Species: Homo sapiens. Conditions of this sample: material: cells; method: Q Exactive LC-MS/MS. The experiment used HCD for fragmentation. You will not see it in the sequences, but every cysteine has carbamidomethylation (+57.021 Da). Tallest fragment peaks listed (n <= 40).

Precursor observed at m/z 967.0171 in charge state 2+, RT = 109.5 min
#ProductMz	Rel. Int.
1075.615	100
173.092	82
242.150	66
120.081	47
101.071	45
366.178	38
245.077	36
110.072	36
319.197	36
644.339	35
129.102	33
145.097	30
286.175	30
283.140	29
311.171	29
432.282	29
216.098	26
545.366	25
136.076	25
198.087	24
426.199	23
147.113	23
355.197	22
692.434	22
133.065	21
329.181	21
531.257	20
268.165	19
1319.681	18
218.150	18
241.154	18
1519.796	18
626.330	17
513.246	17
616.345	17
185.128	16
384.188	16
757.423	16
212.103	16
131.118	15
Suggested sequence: TAIQSLDEPGGATFLLTAK, 0.99
Backbone bonds with an ion: 11 of 18 | Protein match: E3 ubiquitin-protein ligase TRIM63 (TRIM63, Q969Q1) | Position in protein: 262-280 | Species: Homo sapiens | Observed mass: 1932.020 Da
Explained peaks: y1 (147.113), y2 (218.150), y3 (319.197), y4 (432.282), y5 (545.366), y6 (692.434), y11 (1075.615), y13 (1319.681), y15 (1519.796), b2 (173.092), b3 (286.175), y1-H2O (129.102), b3-H2O (268.165), a2 (145.097), int AI (185.128), int QS-H2O (198.087), int PGG (212.103), int QS (216.098), int IQ (242.150), int DE (245.077), int PGGA (283.140), int IQS-H2O (311.171), int IQS (329.181), int PGGAT (384.188), int PGGATF (531.257), imm(Q) (101.071), imm(F) (120.081)